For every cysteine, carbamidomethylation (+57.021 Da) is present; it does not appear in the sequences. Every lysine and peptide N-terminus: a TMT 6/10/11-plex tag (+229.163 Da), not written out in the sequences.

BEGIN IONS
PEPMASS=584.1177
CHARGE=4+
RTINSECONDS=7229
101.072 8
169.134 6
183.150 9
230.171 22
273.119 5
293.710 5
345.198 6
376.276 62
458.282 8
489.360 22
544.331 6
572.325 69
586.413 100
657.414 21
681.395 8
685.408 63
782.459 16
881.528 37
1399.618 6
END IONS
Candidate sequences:
1. DLNLPVVGSQIVGLIPLK [firm, 99%]
Elemental formula: C103[13C]8H191N23[15N]2O28 | Share of listed intensity explained: 94% | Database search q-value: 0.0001 | Source protein: Formimidoyltransferase-cyclodeaminase (ftcd, A0A8M1PIL2)
Peaks accounted for: 101.07 imm Q; 230.17 intact tag; 273.12 internal-GSQ; 293.71 y3++; 345.20 b1+; 376.28 y1+; 458.28 b2+; 489.36 y2+; 544.33 a3+; 572.33 b3+; 586.41 y3+; 657.41 a4+; 685.41 b4+; 782.46 b5+; 881.53 b6+

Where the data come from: The sample originates from Danio rerio. Sample details: material: liver; time: 21 days exposure. The protein sample was treated with trypsin for digestion. For these measurements the instrument was Q Exactive.